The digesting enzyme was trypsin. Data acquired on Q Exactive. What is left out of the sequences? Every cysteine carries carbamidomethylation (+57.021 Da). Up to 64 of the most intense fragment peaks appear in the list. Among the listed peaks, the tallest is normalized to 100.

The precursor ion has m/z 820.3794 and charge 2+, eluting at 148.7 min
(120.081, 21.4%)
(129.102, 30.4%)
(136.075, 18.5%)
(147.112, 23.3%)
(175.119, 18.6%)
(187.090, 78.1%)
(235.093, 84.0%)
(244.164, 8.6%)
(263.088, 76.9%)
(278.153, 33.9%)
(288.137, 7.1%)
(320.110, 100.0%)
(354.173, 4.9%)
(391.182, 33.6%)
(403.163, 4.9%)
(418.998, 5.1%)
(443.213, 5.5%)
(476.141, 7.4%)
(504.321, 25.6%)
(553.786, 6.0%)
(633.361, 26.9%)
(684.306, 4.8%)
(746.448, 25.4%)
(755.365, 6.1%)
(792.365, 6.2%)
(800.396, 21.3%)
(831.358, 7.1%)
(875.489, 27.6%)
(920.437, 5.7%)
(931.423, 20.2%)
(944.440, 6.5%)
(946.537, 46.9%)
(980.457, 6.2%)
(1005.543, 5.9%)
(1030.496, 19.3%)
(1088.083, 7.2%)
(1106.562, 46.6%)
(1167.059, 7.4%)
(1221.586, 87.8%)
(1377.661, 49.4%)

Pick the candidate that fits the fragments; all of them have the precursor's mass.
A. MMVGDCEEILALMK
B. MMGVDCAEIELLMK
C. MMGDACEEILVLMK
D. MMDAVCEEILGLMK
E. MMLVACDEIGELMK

(B)

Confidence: 99%
What each peak is: b3+ (320.110); y10+ (1221.586); a2+ (235.093); b2+ (263.088); y12+ (1377.661); y8+ (946.537); y9+ (1106.562); y2+ (278.153); y1-H2O+ (129.102); y7+ (875.489); y5+ (633.361); y4+ (504.321); y6+ (746.448); y1+ (147.112); internal DCAE (476.141); internal MGV (288.137); y9++ (553.786); internal AEIE (443.213); internal MGVD (403.163)